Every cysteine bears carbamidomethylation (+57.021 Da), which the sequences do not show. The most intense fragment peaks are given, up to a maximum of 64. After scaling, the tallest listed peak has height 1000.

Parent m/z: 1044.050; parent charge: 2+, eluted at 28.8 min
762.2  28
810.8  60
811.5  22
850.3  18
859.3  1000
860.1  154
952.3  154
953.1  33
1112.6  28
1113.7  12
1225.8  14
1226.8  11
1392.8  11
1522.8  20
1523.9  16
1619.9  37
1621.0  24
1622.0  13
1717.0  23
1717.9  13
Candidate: IAWPPPAELGGSGSALEEGIK[Label:13C(6)15N(2)] [highly likely]
Mods: a heavy SILAC label on K21
Elemental formula: C88[13C]6H147N21[15N]2O30
Intensity explained: 84%
Cleavages seen: 5 of 20
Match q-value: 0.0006
Protein match: LIM domain and actin-binding protein 1 (Lima1, Q9ERG0)
Organism: Mus musculus
Stretches of unproven order: I1-A2, P6-L9, G10-K21
Peak assignments:
859.3 y18²⁺
952.3 y19²⁺
810.8 y17²⁺
1619.9 y17
1112.6 y12
762.2 y16²⁺
1621.0 y17 iso1
1717.0 y18
1522.8 y16
1523.9 y16 iso1
1717.9 y18 iso1
1113.7 y12 iso1

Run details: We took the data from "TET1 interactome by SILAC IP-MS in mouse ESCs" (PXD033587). The sample material stems from Mus musculus. Enzymatic digestion was performed using trypsin. Fragmentation by CID; spectra measured on LTQ Orbitrap Velos. Fragment m/z values are accurate only to about 0.5.